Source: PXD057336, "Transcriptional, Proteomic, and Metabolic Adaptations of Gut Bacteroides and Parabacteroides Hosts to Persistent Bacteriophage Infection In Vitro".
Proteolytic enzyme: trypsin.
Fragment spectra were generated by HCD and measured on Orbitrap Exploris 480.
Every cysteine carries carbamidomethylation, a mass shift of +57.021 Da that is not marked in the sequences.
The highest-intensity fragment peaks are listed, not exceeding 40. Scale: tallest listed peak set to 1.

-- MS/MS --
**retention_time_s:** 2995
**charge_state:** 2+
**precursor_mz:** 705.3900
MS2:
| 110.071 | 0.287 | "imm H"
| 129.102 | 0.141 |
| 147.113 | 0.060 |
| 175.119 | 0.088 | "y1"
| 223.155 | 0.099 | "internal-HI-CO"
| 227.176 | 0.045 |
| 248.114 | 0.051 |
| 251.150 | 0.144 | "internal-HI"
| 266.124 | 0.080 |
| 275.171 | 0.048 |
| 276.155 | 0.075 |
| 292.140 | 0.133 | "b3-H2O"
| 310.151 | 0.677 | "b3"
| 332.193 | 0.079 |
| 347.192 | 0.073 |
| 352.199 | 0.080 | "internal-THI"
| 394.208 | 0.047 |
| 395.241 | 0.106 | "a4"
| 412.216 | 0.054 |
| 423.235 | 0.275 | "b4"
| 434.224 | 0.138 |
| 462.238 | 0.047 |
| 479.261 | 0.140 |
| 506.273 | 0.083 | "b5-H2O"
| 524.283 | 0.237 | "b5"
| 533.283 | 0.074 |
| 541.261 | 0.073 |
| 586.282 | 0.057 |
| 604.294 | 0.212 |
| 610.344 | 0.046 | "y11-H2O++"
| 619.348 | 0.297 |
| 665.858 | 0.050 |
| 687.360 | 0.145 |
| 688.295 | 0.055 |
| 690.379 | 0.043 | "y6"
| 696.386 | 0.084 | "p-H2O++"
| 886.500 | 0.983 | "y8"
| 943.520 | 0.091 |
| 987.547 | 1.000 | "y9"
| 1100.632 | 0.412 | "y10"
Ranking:
  ATHITPVATLTER, probability 99%
Modified residues: none
Molecular formula: C61H104N18O20
Theoretical neutral mass: 1408.7674 Da
Precursor mass error: -1.4 ppm
Matched intensity: 69%
Bond coverage: 5 of 12
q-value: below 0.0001
Neutral mass: 1408.765 Da
Order taken from the database: A1-H3, P6-V7, A8-E12